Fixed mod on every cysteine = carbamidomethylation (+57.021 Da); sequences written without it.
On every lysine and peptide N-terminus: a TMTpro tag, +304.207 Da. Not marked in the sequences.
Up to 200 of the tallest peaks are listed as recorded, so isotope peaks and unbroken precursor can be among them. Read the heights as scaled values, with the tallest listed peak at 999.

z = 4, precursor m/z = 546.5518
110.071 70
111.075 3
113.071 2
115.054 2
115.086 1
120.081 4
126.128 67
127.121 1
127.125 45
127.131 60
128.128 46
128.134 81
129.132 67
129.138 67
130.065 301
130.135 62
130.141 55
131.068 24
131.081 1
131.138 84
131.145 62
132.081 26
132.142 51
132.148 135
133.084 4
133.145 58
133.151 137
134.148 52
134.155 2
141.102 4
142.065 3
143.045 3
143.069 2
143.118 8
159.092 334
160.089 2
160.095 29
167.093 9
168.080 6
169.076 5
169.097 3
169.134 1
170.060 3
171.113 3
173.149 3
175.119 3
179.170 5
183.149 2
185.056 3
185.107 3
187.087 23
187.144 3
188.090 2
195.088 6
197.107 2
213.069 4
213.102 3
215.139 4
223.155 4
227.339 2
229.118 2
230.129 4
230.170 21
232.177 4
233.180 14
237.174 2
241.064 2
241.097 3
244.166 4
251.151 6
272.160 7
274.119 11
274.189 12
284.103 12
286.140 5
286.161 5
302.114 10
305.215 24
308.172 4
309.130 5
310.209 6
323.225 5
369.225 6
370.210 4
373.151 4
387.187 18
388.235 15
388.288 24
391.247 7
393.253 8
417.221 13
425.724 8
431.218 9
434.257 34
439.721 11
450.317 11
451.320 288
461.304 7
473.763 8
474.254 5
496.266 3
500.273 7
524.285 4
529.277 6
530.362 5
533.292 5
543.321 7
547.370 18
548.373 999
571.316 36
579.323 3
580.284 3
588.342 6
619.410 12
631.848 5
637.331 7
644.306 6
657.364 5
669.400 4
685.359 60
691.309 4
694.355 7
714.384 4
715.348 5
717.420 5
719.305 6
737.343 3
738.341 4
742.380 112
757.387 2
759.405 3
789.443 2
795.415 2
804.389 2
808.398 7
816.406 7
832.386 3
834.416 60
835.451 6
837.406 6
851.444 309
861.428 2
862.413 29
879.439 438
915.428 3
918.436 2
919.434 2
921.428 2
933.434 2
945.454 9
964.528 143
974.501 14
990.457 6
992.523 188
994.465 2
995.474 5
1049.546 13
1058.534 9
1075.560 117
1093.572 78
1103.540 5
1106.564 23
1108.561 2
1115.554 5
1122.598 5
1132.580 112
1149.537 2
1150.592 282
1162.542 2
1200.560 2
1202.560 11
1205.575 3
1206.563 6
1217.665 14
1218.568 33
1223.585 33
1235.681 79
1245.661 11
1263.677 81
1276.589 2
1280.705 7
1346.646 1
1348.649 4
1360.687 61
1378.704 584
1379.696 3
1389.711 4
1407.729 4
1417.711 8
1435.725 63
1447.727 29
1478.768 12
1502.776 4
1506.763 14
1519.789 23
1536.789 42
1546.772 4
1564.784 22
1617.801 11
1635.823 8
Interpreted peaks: 451.320 is y1; 548.373 is y2; 619.410 is y3; 310.209 is y3++; 434.257 is b1; 571.316 is b2; 286.161 is b2++; 685.359 is b3; 742.380 is b4; 879.439 is b5; 992.523 is b6; 1093.572 is b7; 1150.592 is b8; 1263.677 is b9; 1378.704 is b10; 1564.784 is b11; 1635.823 is b12; 530.362 is y2-H2O; 861.428 is b5-H2O; 862.413 is b5-NH3; 431.218 is b5-H2O++; 1075.560 is b7-H2O; 1132.580 is b8-H2O; 1245.661 is b9-H2O; 1360.687 is b10-H2O; 1546.772 is b11-H2O; 1617.801 is b12-H2O; 543.321 is a2; 657.364 is a3; 714.384 is a4; 851.444 is a5; 964.528 is a6; 1122.598 is a8; 1235.681 is a9; 1536.789 is a11; 141.102 is internal-AP-CO; 143.118 is internal-GI-CO; 167.093 is internal-GH-CO; 169.097 is internal-AP; 171.113 is internal-GI; 187.144 is internal-IT-CO; 195.088 is internal-GH; 215.139 is internal-IT; 223.155 is internal-HI-CO; 229.118 is internal-ID; 251.151 is internal-HI; 272.160 is internal-ITG; 274.119 is internal-DW-CO; 286.140 is internal-GID; 302.114 is internal-DW; 308.172 is internal-GHI; 309.130 is internal-HNG; 373.151 is internal-DWA; 387.187 is internal-TGID; 110.071 is immonium H; 159.092 is immonium W; 305.215 is intact tag; 126.128 is tag reporter; 127.121 is tag reporter; 127.125 is tag reporter; 127.131 is tag reporter; 128.128 is tag reporter; 128.134 is tag reporter; 129.132 is tag reporter; 129.138 is tag reporter; 130.135 is tag reporter; 130.141 is tag reporter; 131.138 is tag reporter; 131.145 is tag reporter; 132.142 is tag reporter; 132.148 is tag reporter; 133.145 is tag reporter; 133.151 is tag reporter; 134.148 is tag reporter; 134.155 is tag reporter; 111.075 is immonium H M+1; 160.095 is immonium W M+1; 1379.696 is b10 M+1
Best candidate: EHNGHITGIDWAPK (confidence 99%)
Molecular formula: C86[13C]14H153N23[15N]4O27 | Theoretical neutral mass: 2182.1780 Da | Share of listed intensity explained: 83% | Cleavages seen: 13 of 13 | Protein's organism: Rattus norvegicus | Observed mass: 2182.178 Da | Stretches of unproven order: none

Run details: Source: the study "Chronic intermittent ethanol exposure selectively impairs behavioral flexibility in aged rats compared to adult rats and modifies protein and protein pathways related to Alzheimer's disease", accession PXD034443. organism=Rattus norvegicus. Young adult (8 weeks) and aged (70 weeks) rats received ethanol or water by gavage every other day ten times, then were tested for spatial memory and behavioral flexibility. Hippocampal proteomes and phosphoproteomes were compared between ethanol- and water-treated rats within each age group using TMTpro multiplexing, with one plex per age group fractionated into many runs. Proteolysis was carried out with trypsin. Data acquired on Q Exactive HF.